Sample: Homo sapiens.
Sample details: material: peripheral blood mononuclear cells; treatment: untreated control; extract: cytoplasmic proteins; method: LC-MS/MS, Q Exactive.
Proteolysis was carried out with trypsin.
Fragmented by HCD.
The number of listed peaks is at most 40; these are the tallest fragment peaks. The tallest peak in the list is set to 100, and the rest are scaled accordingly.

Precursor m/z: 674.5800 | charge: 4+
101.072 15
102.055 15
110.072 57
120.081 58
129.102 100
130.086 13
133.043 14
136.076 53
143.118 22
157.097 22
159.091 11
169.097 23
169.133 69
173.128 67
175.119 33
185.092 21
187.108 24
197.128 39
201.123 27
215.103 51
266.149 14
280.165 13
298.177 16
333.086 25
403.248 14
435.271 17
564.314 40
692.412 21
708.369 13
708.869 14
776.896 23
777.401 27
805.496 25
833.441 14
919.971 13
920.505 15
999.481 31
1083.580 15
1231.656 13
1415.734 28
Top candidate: VDSPVTVC(+57.02)GDIHGQFYDLKELFR (0.90)
Elemental formula: C121H183N31O37S; Protein match: Serine/threonine-protein phosphatase 4 catalytic subunit (PPP4C, P60510); Organism: Homo sapiens; Residues the ladder does not order: V1-D2, S3-V7, C8-D10, G13-F15, Y16-D17, L21-F22
Ion assignments:
m/z 101.072: Imm-Q
m/z 102.055: Imm-E
m/z 110.072: Imm-H
m/z 120.081: Imm-F
m/z 133.043: Imm-C(cam)
m/z 136.076: Imm-Y
m/z 157.097: SP-CO internal
m/z 169.133: PV-CO internal
m/z 173.128: VT-CO internal
m/z 175.119: y1
m/z 185.092: SP internal
m/z 187.108: a2
m/z 197.128: PV internal
m/z 201.123: VT internal
m/z 215.103: b2
m/z 280.165: PVT-H2O internal
m/z 298.177: PVT internal
m/z 333.086: C(+57.02)GD internal
m/z 403.248: y6(2+)
m/z 435.271: y3
m/z 564.314: y4
m/z 692.412: y5
m/z 708.369: y11(2+)
m/z 708.869: y11(2+) M+1
m/z 776.896: y12(2+)
m/z 777.401: y12(2+) M+1
m/z 805.496: y6
m/z 833.441: y13(2+)
m/z 999.481: y16(2+)
m/z 1083.580: y8
m/z 1415.734: y11